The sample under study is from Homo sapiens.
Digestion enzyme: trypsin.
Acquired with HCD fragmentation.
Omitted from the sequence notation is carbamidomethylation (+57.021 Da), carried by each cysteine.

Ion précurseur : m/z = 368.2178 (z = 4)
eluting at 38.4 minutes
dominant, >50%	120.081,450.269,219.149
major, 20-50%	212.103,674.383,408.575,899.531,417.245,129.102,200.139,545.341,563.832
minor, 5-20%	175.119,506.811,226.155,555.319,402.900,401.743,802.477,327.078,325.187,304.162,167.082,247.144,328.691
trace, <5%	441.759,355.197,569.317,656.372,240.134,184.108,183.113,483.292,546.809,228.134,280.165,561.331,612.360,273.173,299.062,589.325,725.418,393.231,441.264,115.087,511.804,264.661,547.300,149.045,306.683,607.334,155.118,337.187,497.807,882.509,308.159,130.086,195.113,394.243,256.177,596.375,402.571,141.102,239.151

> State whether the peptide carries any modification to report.
Nope.

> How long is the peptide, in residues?
Residues: 12.

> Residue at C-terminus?
R, arginine.

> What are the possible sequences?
{"FVPNLPKEKLER": "99%"}

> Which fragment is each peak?
175.12 (y1+), 304.16 (y2+), 417.25 (y3+), 545.34 (y4+), 273.17 (y4++), 674.38 (y5+), 802.48 (y6+), 401.74 (y6++), 899.53 (y7+), 450.27 (y7++), 506.81 (y8++), 563.83 (y9++), 612.36 (y10++), 408.58 (y10+++), 306.68 (y10++++), 247.14 (b2+), 264.66 (y4-NH3++), 656.37 (y5-H2O+), 328.69 (y5-H2O++), 393.23 (y6-NH3++), 882.51 (y7-NH3+), 441.26 (y7-H2O++), 441.76 (y7-NH3++), 497.81 (y8-H2O++), 555.32 (y9-NH3++), 219.15 (a2+), 184.11 (PN-CO internal), 200.14 (NL-CO internal), 212.10 (PN internal), 226.16 (PK internal), 228.13 (NL internal), 325.19 (PNL internal), 337.19 (PKE-H2O internal), 355.20 (PKE internal), 483.29 (PKEK internal), 596.38 (PKEKL internal), 725.42 (PKEKLE internal), 120.08 (imm F)